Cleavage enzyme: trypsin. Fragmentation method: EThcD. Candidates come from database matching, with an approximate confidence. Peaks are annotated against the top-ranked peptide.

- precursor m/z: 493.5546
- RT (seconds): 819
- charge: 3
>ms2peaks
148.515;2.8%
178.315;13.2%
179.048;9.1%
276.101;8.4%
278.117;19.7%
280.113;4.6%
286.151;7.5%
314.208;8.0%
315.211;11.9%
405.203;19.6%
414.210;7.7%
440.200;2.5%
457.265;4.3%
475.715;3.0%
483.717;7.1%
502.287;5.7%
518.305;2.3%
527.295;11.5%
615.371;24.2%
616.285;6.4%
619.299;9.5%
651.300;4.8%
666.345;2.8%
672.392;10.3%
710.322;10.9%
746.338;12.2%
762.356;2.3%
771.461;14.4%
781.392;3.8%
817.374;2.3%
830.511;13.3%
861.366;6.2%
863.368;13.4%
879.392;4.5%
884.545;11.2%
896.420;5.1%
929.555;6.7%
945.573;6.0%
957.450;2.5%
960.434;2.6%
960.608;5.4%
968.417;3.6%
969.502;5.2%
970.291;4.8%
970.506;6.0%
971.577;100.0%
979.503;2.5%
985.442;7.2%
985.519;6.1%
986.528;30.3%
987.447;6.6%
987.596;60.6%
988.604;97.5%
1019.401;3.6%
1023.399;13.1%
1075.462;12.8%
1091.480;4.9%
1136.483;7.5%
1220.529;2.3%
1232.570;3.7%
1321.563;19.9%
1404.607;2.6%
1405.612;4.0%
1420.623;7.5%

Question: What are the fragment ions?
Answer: 762.356 is y6; 1091.480 is y9 +DVD; 457.265 is z4; 746.338 is z6 +EC[+57.0215]; 861.366 is z7 +D; 960.434 is z8 +V; 1075.462 is z9 +D; 616.285 is z10^2 +R; 405.203 is c3 +AC[+57.0215]R; 619.299 is c5 +DV; 863.368 is c7 +DE; 1023.399 is c8 +C[+57.0215]; 1136.483 is c9 +L; 1321.563 is c11 +QG; 1232.570 is z10+H

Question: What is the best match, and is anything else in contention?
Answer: AC[+57.0215]RDVDEC[+57.0215]LQGR 0.99

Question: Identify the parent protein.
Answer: Growth arrest-specific protein 6 (GAS6, Q14393), residues 235 to 246.